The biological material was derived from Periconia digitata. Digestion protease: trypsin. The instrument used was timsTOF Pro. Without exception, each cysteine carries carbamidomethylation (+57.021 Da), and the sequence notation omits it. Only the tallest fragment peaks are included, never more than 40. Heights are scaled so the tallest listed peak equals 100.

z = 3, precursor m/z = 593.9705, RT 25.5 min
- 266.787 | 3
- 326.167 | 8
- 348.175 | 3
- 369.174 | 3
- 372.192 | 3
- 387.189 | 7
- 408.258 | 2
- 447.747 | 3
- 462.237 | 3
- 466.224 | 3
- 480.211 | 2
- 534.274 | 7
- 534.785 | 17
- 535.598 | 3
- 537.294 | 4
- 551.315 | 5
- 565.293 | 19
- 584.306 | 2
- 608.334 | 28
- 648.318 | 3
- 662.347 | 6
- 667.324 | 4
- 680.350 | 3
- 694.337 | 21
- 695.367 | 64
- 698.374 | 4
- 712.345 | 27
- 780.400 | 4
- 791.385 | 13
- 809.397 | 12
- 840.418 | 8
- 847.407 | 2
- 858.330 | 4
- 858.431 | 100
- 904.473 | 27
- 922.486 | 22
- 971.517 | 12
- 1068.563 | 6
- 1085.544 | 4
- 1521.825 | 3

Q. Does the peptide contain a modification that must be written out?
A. No, nothing to report.

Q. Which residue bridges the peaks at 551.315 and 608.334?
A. Here the gap is 57.019, a match for glycine (G) with its residue mass of 57.021.

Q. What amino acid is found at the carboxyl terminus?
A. Residue: lysine (K).

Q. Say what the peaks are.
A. 858.431 y8 | 695.367 y7 | 608.334 y6 | 904.473 b8-H2O | 712.345 b6 | 922.486 b8 | 694.337 b6-H2O | 565.293 b5-H2O | 534.785 y10++ | 791.385 b7-H2O | 971.517 y9 | 809.397 b7 | 840.418 y8-H2O | 326.167 int(PVE) | 387.189 b3 | 534.274 b9-H2O++ | 1068.563 y10 | 551.315 y5 | 1085.544 b9 | 466.224 b4-H2O | 1521.825 y14 | 369.174 b3-H2O

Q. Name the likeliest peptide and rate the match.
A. EEKPVEPIYSGALGYK (almost certain, 99%)

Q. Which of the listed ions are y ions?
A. y5, y6, y7, y8, y9, y10 and y14.

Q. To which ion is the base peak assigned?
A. The ion at m/z 858.431 is y8, corresponding to the last 8 residues (YSGALGYK), charge 1+.

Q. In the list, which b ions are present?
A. b3, b6, b7, b8 and b9.